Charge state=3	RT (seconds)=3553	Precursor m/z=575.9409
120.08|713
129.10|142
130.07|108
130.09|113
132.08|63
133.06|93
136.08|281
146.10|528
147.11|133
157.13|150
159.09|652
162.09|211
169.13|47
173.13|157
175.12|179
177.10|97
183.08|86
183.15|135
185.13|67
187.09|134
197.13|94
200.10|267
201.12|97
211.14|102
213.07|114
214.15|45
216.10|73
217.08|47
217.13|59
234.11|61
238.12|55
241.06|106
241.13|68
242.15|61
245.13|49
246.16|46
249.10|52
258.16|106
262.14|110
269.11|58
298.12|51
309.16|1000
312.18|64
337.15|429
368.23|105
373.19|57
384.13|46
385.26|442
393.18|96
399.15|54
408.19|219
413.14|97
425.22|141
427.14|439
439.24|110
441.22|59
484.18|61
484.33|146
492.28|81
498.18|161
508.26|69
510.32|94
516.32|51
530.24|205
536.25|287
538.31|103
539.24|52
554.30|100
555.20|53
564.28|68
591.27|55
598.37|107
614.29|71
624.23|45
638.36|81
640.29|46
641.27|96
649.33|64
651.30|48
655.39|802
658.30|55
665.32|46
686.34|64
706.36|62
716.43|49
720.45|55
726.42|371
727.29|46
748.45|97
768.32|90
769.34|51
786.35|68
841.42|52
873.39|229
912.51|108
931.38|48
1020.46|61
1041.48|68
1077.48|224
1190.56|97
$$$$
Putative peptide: (+26.02)-YFAQIGFSQQHMDK
Probability: 0.85
Modifications: an acetaldehyde adduct on the N-terminus; Calculated monoisotopic mass: 1724.7981 Da; Error: +1.6 ppm; Matched intensity: 37%
Assignments: 120.08 imm. F | 129.10 y1-H2O | 130.09 y1-NH3 | 136.08 imm. Y | 147.11 y1 | 162.09 a1 | 262.14 y2 | 309.16 a2 | 337.15 b2 | 384.13 internal HMD | 393.18 y3 | 408.19 b3 | 508.26 a4 | 530.24 y4 | 536.25 b4 | 539.24 y9^2 | 640.29 y5-H2O | 641.27 y5-NH3 | 649.33 b5 | 651.30 y11-NH3^2 | 658.30 y5 | 706.36 b6 | 786.35 y6 | 873.39 y7 | 1020.46 y8 | 1077.48 y9 | 1190.56 y10

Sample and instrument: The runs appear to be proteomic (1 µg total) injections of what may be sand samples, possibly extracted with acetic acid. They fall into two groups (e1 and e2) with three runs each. Cleavage enzyme: trypsin. Acquired with HCD fragmentation.